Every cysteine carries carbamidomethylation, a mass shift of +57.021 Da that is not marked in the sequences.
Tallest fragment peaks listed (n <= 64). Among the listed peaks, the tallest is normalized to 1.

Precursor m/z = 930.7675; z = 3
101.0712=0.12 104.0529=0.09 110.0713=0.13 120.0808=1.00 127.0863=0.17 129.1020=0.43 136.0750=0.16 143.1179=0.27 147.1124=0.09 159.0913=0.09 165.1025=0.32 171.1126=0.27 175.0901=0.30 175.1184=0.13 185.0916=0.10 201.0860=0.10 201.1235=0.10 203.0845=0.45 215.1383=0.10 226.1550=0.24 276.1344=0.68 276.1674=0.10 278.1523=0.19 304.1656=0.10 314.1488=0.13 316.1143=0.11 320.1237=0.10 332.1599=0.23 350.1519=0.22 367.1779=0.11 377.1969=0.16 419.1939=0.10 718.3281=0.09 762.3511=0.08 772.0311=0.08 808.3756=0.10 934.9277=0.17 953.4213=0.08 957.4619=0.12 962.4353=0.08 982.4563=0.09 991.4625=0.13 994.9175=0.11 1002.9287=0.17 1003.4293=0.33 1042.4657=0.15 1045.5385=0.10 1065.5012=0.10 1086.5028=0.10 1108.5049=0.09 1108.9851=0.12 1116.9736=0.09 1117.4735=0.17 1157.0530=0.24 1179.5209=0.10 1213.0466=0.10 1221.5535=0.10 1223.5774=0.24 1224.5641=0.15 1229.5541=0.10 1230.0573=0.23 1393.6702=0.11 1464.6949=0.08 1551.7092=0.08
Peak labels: 147.11 -> y1 | 278.15 -> y2 | 957.46 -> y8 | 1086.50 -> y9 | 1223.58 -> y10 | 1393.67 -> y12 | 1464.69 -> y13 | 934.93 -> y17++ | 991.46 -> y18++ | 1108.50 -> y20++ | 1157.05 -> y21++ | 203.08 -> b2 | 350.15 -> b3 | 129.10 -> y1-H2O | 982.46 -> y18-H2O++ | 962.44 -> b9-NH3 | 1221.55 -> b11-H2O | 175.09 -> a2 | 314.15 -> int. PSF-H2O | 332.16 -> int. PSF | 101.07 -> imm Q | 104.05 -> imm M | 110.07 -> imm H | 120.08 -> imm F | 136.08 -> imm Y
Match: AMFQPSFLGMESAGIHETTYNSIMK
Probability correct: 99%
Mods: none
Error: -2.0 ppm
Intensity explained: 46%
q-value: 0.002
Neutral mass: 2789.281 Da

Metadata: Sampled organism(s): Dreissena rostriformis bugensis. The sample: material: digestive gland. The proteins had been digested by trypsin. Instrument of acquisition: Q Exactive HF-X.